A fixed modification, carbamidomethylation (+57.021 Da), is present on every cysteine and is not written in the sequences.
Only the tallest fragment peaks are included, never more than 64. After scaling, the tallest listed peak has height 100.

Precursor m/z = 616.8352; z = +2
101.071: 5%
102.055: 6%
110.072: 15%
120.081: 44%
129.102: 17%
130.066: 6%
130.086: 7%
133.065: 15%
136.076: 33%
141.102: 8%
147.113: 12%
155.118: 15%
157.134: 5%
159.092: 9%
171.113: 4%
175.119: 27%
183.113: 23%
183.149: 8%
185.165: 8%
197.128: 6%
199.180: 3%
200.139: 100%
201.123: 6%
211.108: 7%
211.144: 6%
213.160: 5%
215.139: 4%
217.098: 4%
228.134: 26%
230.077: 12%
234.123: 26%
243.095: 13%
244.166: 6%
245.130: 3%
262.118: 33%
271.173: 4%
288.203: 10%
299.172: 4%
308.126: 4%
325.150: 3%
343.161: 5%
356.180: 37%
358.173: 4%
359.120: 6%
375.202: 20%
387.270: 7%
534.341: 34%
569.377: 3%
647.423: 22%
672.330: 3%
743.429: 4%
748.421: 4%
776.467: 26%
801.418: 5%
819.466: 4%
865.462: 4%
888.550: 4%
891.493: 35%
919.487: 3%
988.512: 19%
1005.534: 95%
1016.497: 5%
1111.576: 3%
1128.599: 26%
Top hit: NLNDEIFVIR
ID confidence: almost certain
Modified residues: none
Precursor error: -0.2 ppm
Bond coverage: 8 of 9
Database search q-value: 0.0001
Species: Danio rerio
Neutral mass: 1231.656 Da
Peak labels: a2+ (200.139) | y8+ (1005.534) | imm F (120.081) | y7+ (891.493) | y4+ (534.341) | y1+ (175.119) | b2+ (228.134) | y6+ (776.467) | y5+ (647.423) | y8-NH3+ (988.512) | internal-ND (230.077) | y2+ (288.203) | internal-VI-CO (185.165) | b2-NH3+ (211.108) | y3+ (387.270) | imm E (102.055) | internal-NDE (359.120) | internal-LND (343.161) | internal-VI (213.160) | y2-NH3+ (271.173) | b3-NH3+ (325.150)

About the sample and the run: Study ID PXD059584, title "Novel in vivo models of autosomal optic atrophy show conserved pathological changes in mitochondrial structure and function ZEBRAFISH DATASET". The sample was prepared from Danio rerio. Sample conditions: material: larval heads. Digested with trypsin. The instrument in this experiment was Q Exactive. Where isotope peaks gave a fragment's charge, it was converted to its singly charged m/z.